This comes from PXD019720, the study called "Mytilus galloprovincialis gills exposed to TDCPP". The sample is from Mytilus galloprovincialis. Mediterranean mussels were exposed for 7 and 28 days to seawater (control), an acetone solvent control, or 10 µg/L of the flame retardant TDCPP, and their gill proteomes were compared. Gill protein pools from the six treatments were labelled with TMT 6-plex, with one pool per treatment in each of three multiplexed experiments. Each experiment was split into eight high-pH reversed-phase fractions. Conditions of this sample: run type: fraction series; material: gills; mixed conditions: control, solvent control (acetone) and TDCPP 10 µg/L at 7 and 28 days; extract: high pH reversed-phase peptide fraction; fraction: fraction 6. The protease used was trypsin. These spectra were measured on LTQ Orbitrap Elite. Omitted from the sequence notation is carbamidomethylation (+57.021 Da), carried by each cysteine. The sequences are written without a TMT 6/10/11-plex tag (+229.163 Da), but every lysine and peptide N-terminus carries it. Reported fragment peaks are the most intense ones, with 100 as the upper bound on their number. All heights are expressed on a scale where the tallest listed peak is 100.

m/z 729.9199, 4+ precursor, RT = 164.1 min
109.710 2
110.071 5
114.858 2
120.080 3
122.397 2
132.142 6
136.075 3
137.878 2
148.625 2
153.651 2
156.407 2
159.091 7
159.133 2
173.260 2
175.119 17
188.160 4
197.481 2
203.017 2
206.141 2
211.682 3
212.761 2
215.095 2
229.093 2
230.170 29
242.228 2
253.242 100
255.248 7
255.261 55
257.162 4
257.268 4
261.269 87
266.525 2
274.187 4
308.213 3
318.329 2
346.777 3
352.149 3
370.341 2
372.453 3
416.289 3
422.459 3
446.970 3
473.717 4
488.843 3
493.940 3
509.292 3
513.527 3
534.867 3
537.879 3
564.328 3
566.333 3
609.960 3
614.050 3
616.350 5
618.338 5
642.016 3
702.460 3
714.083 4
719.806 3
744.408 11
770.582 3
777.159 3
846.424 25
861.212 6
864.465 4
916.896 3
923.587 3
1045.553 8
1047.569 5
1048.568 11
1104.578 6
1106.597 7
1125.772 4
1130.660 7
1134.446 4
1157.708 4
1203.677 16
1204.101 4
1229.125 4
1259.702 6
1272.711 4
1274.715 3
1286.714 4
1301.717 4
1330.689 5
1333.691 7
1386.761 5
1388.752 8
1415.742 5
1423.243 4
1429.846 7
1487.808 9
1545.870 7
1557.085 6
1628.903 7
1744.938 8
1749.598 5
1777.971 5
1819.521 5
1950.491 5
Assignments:
175.119 y(1)
274.187 y(2)
618.338 y(5)
846.424 y(7)
1203.677 y(8)
1429.846 y(10)
702.460 b(2)
509.292 b(4)^2
1130.660 b(5)
1259.702 b(6)
1487.808 b(8)
744.408 b(8)^2
1272.711 b(15)^2
257.162 y(2)-17
159.091 imm. W
230.170 cleaved tag
Putative peptide: KDEWLELDLIKNNNMVVR
Probability correct: 0.99
PTMs: only the fixed ones
Formula: C122[13C]12H221N30[15N]3O36S
Calculated monoisotopic mass: 2915.6511 Da
Precursor error: -0.2 ppm
Bonds covered: 11 of 17
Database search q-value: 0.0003